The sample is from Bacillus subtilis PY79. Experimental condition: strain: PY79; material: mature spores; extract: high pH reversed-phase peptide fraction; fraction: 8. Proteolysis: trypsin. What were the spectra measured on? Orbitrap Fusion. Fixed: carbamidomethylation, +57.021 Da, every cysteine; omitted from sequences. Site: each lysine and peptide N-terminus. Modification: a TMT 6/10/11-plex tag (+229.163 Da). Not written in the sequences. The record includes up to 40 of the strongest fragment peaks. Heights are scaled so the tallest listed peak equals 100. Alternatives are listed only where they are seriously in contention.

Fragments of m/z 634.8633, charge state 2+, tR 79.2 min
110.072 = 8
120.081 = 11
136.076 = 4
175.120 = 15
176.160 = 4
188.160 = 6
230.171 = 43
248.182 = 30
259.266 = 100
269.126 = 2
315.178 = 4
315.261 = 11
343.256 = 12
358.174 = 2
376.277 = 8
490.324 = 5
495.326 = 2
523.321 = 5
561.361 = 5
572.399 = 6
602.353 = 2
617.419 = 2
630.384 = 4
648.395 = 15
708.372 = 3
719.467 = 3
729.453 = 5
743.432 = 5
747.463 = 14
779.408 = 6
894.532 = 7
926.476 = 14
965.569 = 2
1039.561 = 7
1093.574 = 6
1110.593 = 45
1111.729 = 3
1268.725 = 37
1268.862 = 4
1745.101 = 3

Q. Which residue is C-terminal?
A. Residue: arginine (R).

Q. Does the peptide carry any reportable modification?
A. None to report.

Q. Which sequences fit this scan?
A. LFASVFAER
Conf.: almost certain, 99%
Not ruled out: none

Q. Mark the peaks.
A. 120.081 -> imm F; 175.120 -> y1; 230.171 -> intact tag; 315.261 -> a1; 343.256 -> b1; 358.174 -> y3-17; 490.324 -> b2; 561.361 -> b3; 630.384 -> b4-18; 648.395 -> b4; 708.372 -> y6; 719.467 -> a5; 729.453 -> b5-18; 747.463 -> b5; 779.408 -> y7; 894.532 -> b6; 926.476 -> y8; 965.569 -> b7; 1268.725 -> prec